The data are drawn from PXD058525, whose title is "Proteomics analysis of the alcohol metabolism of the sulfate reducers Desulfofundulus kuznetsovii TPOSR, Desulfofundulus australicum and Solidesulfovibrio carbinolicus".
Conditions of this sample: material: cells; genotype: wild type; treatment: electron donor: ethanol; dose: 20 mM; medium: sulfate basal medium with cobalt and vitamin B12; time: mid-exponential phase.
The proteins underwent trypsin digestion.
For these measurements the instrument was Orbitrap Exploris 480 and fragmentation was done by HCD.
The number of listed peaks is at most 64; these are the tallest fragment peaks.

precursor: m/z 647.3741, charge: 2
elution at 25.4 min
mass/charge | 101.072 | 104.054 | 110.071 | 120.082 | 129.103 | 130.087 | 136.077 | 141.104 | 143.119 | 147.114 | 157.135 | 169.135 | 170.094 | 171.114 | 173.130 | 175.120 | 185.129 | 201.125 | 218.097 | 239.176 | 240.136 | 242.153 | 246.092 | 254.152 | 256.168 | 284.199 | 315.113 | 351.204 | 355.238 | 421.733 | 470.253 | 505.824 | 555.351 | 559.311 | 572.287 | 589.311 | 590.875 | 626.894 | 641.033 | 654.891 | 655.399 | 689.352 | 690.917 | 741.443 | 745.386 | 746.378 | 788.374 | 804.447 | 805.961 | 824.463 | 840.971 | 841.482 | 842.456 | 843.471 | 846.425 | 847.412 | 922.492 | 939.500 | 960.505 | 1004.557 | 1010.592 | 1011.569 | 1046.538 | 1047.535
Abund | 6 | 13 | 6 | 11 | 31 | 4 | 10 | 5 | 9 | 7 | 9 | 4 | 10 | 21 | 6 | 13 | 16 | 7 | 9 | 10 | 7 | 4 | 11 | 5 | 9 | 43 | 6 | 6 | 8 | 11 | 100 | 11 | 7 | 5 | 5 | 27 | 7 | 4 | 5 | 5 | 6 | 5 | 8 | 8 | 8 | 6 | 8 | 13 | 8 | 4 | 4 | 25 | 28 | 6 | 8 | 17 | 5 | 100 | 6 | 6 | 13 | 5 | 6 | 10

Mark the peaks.
175.120 is y1 | 589.311 is y5 | 842.456 is y8 | 421.733 is y8 2+ | 939.500 is y9 | 470.253 is y9 2+ | 171.114 is b2 | 284.199 is b3 | 355.238 is b4 | 572.287 is y5-NH3 | 922.492 is y9-NH3 | 841.482 is b10-H2O | 143.119 is a2 | 157.135 is internal-AL-CO | 185.129 is internal-AL | 254.152 is internal-PGV | 256.168 is internal-ALA | 351.204 is internal-PPGV | 136.077 is immonium Y

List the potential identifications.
{"VALAPPGVPGPYR": "99%"}

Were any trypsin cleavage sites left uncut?
Missed cleavages: none.

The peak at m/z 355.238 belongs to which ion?
The ion observed at m/z 355.238 is b4. It represents the first 4 residues (VALA), charge 1+.

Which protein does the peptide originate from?
Thiamine S protein (C3Y92_00785, A0A4P6HFC4, Solidesulfovibrio carbinolicus), residues 73 to 85.

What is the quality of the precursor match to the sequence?
theoretical_mz=647.3693; error=+7.4 ppm.